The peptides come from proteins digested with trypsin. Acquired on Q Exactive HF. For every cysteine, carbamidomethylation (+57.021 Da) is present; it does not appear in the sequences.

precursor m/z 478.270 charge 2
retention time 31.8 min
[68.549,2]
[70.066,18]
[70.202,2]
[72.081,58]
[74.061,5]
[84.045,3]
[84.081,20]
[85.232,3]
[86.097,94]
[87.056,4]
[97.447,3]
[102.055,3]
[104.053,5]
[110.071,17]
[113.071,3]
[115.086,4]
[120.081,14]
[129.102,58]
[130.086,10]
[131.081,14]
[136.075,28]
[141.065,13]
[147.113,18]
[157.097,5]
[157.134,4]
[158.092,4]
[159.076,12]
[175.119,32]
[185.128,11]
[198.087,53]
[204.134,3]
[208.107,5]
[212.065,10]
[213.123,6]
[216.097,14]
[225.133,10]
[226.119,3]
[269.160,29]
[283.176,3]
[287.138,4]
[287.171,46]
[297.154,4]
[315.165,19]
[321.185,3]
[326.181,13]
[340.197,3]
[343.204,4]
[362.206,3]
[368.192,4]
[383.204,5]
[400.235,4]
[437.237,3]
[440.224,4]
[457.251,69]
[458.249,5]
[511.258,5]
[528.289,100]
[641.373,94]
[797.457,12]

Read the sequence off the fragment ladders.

The precursor ion (m/z 478.270, charge 2+) has a neutral mass of 954.525 Da.

y ions in order from the C-terminus, measured from water plus a proton (19.018):
y1 175.119: +156.101 = R
y3 343.204: +168.085 = tentatively A + P, order unknown
y4 400.235: +57.031 = G
y5 457.251: +57.016 = G
y6 528.289: +71.038 = A
y7 641.373: +113.084 = L/I
y? 797.457: +156.084 = tentatively R, or G + V, order unknown
From the end of the y ladder to the whole peptide (MH+): 158.08 = tentatively A + S, or G + T, order unknown

Starting from a proton (1.007), the b series reads from the N-terminus:
b2 159.076: +158.069 = tentatively A + S, or G + T, order unknown
b3 216.097: +57.021 = G
b4 315.165: +99.068 = V

Result: [158.069 Da]GVLAGG[168.085 Da]R, incomplete where a mass is shown. L stands for leucine or isoleucine, which have the same mass.

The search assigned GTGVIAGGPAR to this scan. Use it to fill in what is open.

GT accounts for the 158.069 gap (calc. 158.069).
PA accounts for the 168.085 gap (calc. 168.090).
Peptide mass: 954.525 Da (calculated).

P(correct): 99%
Ions assigned: 175.12: y1 +R, 343.20: y3 +PA, 400.24: y4 +G, 457.25: y5 +G, 528.29: y6 +A, 641.37: y7 +I, 321.19: y7²⁺, 797.46: y9 +GV, 159.08: b2 +GT, 216.10: b3 +G, 315.17: b4 +V, 158.09: y1-NH3, 326.18: y3-NH3, 383.20: y4-NH3, 440.22: y5-NH3, 511.26: y6-NH3, 362.21: y8-NH3²⁺, 141.07: b2-H2O, 198.09: b3-H2O, 297.15: b4-H2O, 131.08: a2, 287.17: a4, 129.10: GV-CO internal, 157.10: GV internal, 157.13: IA-CO internal, 185.13: IA internal, 226.12: GPA internal, 70.07: P immonium, 72.08: V immonium, 74.06: T immonium, 86.10: L/I immonium, 458.25: y5 M+1